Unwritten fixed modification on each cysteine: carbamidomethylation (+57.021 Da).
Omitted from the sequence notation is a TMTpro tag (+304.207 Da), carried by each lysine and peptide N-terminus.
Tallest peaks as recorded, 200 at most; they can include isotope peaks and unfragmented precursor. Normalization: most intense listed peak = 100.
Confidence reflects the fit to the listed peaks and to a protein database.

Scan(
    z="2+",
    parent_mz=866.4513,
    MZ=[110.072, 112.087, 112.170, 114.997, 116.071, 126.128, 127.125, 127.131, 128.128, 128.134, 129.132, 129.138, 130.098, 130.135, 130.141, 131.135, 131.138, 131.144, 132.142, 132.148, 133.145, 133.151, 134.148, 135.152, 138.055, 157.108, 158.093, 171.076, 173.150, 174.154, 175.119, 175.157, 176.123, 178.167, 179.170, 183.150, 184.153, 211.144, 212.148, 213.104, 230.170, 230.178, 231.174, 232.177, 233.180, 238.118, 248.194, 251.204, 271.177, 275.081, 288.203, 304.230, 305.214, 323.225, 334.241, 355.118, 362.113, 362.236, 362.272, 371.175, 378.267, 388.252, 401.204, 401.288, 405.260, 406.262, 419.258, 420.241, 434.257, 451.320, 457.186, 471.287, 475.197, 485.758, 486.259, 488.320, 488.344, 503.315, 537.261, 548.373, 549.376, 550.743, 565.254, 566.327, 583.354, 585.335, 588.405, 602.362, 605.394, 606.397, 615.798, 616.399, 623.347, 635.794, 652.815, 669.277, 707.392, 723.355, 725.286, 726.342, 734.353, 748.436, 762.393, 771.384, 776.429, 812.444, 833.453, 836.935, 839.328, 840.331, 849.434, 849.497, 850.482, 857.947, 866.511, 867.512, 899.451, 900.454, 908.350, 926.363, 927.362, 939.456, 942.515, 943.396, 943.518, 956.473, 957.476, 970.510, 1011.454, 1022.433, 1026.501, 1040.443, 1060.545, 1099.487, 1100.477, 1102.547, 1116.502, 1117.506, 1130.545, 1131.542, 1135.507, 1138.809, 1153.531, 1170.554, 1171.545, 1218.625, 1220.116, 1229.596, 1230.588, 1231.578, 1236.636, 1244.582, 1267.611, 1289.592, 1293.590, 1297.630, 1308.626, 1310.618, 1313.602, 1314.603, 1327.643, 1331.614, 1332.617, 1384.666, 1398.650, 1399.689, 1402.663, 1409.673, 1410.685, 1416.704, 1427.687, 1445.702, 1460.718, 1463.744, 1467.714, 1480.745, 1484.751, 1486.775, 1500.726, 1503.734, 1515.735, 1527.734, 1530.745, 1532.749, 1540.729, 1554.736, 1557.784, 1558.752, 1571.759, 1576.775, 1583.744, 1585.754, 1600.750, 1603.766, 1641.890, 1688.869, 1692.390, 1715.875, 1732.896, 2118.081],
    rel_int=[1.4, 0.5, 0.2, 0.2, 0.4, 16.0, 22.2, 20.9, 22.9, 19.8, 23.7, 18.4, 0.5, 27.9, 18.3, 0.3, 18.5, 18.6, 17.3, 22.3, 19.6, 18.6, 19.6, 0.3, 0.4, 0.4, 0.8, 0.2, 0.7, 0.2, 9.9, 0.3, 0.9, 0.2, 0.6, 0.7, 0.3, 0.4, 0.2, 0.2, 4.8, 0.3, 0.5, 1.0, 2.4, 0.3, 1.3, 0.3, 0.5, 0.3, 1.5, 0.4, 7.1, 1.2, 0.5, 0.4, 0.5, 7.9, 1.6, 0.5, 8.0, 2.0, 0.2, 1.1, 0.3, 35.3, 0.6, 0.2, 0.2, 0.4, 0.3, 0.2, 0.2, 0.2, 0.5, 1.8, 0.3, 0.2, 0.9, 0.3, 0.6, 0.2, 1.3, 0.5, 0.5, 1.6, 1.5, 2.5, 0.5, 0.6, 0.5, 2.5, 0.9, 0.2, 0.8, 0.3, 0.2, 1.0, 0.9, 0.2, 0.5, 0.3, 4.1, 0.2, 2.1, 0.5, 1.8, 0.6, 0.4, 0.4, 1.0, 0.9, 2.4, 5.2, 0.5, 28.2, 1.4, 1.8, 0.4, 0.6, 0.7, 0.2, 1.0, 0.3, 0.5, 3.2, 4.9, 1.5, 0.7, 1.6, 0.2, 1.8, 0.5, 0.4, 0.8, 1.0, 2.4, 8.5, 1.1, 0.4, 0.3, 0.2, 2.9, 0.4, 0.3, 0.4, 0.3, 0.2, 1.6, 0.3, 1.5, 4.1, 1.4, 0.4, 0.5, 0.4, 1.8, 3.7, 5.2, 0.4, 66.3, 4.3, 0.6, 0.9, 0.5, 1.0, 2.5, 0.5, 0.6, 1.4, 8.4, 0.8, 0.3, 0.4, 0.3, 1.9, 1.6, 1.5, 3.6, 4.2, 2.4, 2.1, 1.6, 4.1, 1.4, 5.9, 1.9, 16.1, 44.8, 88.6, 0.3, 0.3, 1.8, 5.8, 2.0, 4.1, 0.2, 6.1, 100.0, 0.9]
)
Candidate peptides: {"TPLCGHCNSIIR": 0.99}
Modified residues: only the fixed ones; Molecular formula: C66[13C]7H123N21[15N]2O21S2; Calculated monoisotopic mass: 1730.8881 Da; Precursor error: -0.0 ppm; Explained intensity: 47%; Bonds covered: 11 of 11; Protein: LIM domain-binding protein 3 (LDB3, A0A9F5J5J3); Position in protein: 183-194; Species: Python bivittatus; Residues whose order the peaks leave open: none
Assignments: 110.072 -> imm. H, 112.087 -> imm. R-NH3, 126.128 -> reporter, 127.125 -> reporter, 127.131 -> reporter, 128.128 -> reporter, 128.134 -> reporter, 129.132 -> reporter, 129.138 -> reporter, 130.135 -> reporter, 130.141 -> reporter, 131.135 -> reporter, 131.138 -> reporter, 131.144 -> reporter, 132.142 -> reporter, 132.148 -> reporter, 133.145 -> reporter, 133.151 -> reporter, 134.148 -> reporter, 135.152 -> reporter, 157.108 -> y1-H2O, 158.093 -> y1-NH3, 175.119 -> y1, 176.123 -> y1+i, 271.177 -> y2-NH3, 288.203 -> y2, 305.214 -> whole tag, 355.118 -> int CGH, 362.113 -> int CNS, 371.175 -> int PLC, 378.267 -> a1, 401.288 -> y3, 406.262 -> b1, 471.287 -> y4-NH3, 475.197 -> int CNSI, 485.758 -> b6^2, 488.320 -> y4, 503.315 -> b2, 565.254 -> int PLCGH, 585.335 -> y5-NH3, 588.405 -> a3, 602.362 -> y5, 616.399 -> b3, 725.286 -> int PLCGHC, 748.436 -> a4, 762.393 -> y6, 776.429 -> b4, 833.453 -> b5, 899.451 -> y7, 942.515 -> a6, 943.518 -> a6+i, 956.473 -> y8, 970.510 -> b6, 1099.487 -> y9-NH3, 1102.547 -> a7, 1116.502 -> y9, 1130.545 -> b7, 1131.542 -> b7+i, 1229.596 -> y10, 1244.582 -> b8, 1308.626 -> y11-H2O, 1313.602 -> b9-H2O, 1314.603 -> b9-H2O+i, 1331.614 -> b9, 1332.617 -> b9+i, 1557.784 -> b11

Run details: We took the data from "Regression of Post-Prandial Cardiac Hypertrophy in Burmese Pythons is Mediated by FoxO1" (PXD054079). The sample material stems from Python bivittatus. Recorded for this sample: material: heart ventricle tissue; mixed: pooled feeding timepoints (TMT multiplex). Digestion: trypsin. Acquisition instrument: Q Exactive HF-X. Fragments with a clear isotope pattern were recalculated as singly charged ions.